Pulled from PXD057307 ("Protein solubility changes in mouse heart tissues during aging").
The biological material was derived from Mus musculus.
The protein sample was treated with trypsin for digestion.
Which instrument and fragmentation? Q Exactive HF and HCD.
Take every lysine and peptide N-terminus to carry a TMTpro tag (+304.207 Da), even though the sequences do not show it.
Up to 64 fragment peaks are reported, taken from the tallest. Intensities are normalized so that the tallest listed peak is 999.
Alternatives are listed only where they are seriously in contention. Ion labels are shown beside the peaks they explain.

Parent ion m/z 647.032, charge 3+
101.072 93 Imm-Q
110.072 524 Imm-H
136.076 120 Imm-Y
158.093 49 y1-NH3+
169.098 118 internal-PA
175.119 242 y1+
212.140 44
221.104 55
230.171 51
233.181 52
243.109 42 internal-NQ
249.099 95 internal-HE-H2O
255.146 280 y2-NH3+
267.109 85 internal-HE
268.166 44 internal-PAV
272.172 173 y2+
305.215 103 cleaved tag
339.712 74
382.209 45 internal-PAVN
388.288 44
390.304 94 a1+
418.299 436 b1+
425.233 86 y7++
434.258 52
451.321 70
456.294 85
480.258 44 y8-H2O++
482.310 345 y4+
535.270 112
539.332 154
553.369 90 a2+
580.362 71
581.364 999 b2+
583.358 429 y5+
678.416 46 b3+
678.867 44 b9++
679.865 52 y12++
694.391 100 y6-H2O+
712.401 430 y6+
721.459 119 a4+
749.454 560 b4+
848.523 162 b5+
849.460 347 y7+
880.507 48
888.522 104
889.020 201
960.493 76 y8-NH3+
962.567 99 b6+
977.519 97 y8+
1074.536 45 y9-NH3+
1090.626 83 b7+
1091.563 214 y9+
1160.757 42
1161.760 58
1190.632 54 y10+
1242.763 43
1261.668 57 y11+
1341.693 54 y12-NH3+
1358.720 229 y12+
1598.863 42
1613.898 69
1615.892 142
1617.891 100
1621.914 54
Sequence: LYPAVNQHETPLPR
P(correct): 0.99
Mods: only the fixed ones
Chemical formula: C82[13C]7H140N22[15N]2O24
Monoisotopic mass: 1938.0648 Da
Explained intensity: 81%
Backbone bonds with an ion: 12 of 13
Protein: Ran-binding protein 10 (Ranbp10, Q6VN19)
Position in protein: 42-55
Measured neutral mass: 1938.074 Da